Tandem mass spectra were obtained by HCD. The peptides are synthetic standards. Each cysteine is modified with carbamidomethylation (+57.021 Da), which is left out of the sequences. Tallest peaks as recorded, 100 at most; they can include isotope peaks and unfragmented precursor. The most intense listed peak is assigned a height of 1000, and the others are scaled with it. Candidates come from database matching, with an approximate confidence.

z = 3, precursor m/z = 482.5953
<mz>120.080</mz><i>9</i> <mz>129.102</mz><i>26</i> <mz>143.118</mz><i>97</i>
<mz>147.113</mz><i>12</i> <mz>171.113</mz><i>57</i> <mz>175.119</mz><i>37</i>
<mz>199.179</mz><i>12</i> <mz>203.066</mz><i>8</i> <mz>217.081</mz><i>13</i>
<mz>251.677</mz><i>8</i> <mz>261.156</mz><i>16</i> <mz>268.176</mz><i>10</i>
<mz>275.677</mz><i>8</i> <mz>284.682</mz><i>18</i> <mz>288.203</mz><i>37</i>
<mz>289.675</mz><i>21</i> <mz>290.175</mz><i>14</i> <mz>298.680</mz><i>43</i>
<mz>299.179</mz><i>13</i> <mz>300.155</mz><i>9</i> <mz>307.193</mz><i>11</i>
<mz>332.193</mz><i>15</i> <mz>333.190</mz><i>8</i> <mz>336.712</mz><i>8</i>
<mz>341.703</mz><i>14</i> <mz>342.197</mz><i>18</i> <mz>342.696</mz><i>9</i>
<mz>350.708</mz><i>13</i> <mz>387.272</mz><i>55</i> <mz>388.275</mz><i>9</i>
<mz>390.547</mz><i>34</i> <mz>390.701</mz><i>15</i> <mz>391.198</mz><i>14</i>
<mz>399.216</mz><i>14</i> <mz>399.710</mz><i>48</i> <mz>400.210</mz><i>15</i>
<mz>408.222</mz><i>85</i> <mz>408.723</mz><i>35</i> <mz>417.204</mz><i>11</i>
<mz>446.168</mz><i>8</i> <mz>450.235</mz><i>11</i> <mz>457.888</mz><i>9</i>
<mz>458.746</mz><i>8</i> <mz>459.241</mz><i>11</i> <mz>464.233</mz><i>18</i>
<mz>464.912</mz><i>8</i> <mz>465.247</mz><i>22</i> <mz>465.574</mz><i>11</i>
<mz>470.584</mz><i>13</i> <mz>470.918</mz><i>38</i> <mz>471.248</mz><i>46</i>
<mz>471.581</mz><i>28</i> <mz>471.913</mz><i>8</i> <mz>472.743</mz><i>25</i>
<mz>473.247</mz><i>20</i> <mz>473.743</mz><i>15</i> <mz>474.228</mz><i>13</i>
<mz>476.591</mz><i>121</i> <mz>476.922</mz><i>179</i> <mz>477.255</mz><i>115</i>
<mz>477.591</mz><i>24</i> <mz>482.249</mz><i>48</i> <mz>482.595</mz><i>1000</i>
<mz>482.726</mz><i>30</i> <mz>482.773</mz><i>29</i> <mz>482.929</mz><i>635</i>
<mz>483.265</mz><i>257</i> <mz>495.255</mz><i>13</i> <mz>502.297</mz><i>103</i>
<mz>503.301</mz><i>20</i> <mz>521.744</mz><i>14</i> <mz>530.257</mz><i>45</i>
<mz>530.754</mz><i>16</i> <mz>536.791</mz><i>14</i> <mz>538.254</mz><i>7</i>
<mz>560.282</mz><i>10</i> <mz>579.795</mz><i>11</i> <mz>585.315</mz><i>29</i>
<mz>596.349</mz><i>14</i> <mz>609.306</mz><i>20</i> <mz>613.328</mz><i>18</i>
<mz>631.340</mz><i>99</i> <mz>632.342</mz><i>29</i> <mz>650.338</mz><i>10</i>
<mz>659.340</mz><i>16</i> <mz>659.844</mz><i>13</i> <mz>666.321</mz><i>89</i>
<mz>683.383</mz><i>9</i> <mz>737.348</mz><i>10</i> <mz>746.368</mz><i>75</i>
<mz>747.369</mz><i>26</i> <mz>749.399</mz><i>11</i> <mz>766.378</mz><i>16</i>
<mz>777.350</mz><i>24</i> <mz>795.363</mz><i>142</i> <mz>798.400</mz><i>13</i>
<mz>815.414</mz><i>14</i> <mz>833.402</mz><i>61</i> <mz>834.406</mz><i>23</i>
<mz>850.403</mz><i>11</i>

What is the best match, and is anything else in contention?
KRLSQSDEDVIR
Certainty: 0.99
Close rivals: n/a

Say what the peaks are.
y1 = 175.119; int. SD = 203.066; b2-NH3 = 268.176; y2 = 288.203; b5-NH3 2+ = 298.680; b5-NH3 2+ iso1 = 299.179; b5 2+ = 307.193; b6-H2O 2+ = 341.703; b6-NH3 2+ = 342.197; b6-NH3 2+ iso1 = 342.696; b6 2+ = 350.708; y3 = 387.272; y3 iso1 = 388.275; b7-H2O 2+ = 399.216; b7-NH3 2+ = 399.710; b7-NH3 2+ iso1 = 400.210; b7 2+ = 408.222; b7 2+ iso1 = 408.723; y7 2+ = 417.204; b8-NH3 2+ = 464.233; b8 2+ = 472.743; b8 2+ iso1 = 473.247; parent-H2O 3+ = 476.591; parent-NH3 3+ = 476.922; parent-NH3 3+ iso1 = 477.255; parent-NH3 3+ iso2 = 477.591; parent 3+ = 482.595; parent 3+ iso1 = 482.929; parent 3+ iso2 = 483.265; y4 = 502.297; y4 iso1 = 503.301; b9-NH3 2+ = 521.744; b9 2+ = 530.257; b9 2+ iso1 = 530.754; b10 2+ = 579.795; b5-NH3 = 596.349; y5-H2O = 613.328; y5 = 631.340; y5 iso1 = 632.342; y11-H2O 2+ = 650.338; y11 2+ = 659.340; y11 2+ iso1 = 659.844; b6-NH3 = 683.383; y6 = 746.368; y6 iso1 = 747.369; y7 = 833.402; y7 iso1 = 834.406

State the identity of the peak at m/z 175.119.
The peak at m/z 175.119 is the ion y1, which here means the last residue (R), charge 1+.

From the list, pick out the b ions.
b5, b6, b7, b8, b9 and b10.